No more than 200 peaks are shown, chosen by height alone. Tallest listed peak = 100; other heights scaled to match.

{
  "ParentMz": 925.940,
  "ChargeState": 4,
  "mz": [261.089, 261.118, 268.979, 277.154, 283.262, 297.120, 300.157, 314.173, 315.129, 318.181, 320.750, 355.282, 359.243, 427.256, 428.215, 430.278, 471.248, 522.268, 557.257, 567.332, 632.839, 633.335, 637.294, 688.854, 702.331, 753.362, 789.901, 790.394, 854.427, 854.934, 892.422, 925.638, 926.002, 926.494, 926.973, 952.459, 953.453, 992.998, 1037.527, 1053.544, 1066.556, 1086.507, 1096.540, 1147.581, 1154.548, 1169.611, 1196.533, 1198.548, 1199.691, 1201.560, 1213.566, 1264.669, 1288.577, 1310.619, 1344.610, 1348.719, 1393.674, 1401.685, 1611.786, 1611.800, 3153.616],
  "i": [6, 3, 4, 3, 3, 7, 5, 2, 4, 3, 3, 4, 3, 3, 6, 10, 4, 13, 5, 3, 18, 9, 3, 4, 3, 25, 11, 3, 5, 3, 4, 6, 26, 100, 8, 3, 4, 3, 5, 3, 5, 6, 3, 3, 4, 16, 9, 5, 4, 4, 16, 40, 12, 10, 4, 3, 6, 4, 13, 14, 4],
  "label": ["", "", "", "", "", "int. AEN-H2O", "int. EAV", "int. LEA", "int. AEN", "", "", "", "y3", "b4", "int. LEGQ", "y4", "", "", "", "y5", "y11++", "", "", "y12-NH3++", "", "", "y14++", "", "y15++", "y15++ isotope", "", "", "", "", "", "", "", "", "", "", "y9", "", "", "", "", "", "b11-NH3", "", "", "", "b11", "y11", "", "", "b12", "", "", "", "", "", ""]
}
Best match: LLEAVAENDEEMMELYLEGQEPTEEQLHAAIR (confidence 90%)
Calculated monoisotopic mass: 3699.7284 Da | Matched intensity: 30% | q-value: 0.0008 | Protein: Elongation factor G (fusA1, A0ABY3Z3I9) | Protein's organism: Streptomyces rimosus

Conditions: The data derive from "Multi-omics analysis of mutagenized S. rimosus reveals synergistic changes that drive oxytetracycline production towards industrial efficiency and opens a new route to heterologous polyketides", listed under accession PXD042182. Source organism: Streptomyces rimosus subsp. rimosus. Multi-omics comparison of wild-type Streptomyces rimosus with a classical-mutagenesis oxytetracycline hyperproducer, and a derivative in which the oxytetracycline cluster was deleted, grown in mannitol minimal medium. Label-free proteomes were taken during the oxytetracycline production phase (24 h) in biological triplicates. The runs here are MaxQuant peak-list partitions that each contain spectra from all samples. Sample conditions: material: cells. For digestion, trypsin was used. MS used: Q Exactive HF. Fragments with a clear isotope pattern were recalculated as singly charged ions.